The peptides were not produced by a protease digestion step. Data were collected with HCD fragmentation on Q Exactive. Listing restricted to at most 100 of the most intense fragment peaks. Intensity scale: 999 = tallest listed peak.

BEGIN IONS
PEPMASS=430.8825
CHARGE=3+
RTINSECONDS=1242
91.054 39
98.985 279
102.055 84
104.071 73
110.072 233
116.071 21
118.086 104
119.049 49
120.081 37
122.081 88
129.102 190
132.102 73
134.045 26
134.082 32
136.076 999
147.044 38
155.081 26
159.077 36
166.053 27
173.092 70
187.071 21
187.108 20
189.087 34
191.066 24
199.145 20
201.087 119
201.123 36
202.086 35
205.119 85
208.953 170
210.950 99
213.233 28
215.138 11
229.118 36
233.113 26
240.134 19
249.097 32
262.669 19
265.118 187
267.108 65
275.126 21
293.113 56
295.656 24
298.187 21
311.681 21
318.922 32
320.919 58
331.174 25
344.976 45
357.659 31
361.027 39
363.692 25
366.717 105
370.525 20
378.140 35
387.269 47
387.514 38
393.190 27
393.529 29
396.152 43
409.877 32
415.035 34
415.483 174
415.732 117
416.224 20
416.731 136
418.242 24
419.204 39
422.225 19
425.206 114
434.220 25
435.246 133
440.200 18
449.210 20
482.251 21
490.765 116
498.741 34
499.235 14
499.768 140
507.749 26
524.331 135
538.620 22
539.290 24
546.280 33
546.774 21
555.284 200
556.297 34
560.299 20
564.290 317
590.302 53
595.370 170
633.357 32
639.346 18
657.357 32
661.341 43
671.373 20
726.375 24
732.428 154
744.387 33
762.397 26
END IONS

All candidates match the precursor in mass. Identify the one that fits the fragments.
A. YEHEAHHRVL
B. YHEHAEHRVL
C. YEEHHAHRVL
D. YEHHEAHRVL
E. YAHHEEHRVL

Option: C; peptide: YEEHHAHRVL.

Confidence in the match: 99%
Marked peaks:
m/z 102.055: imm(E)
m/z 110.072: imm(H)
m/z 132.102: y1
m/z 136.076: imm(Y)
m/z 249.097: int EH-H2O
m/z 262.669: y4++
m/z 265.118: a2
m/z 267.108: int EH
m/z 275.126: int HH
m/z 293.113: b2
m/z 298.187: y5++
m/z 366.717: y6++
m/z 378.140: int EEH-H2O
m/z 387.269: y3
m/z 396.152: int EEH
m/z 425.206: p-NH3+++
m/z 435.246: y7++
m/z 490.765: y8-H2O++
m/z 499.768: y8++
m/z 524.331: y4
m/z 555.284: y9-H2O++
m/z 564.290: y9++
m/z 595.370: y5
m/z 732.428: y6
Likely interfering peptide: VEKGAATSV [z=2] - y1 118.086, y2 205.119, b2 229.118, y7 633.357, b7 657.357, b8 744.387, y8 762.397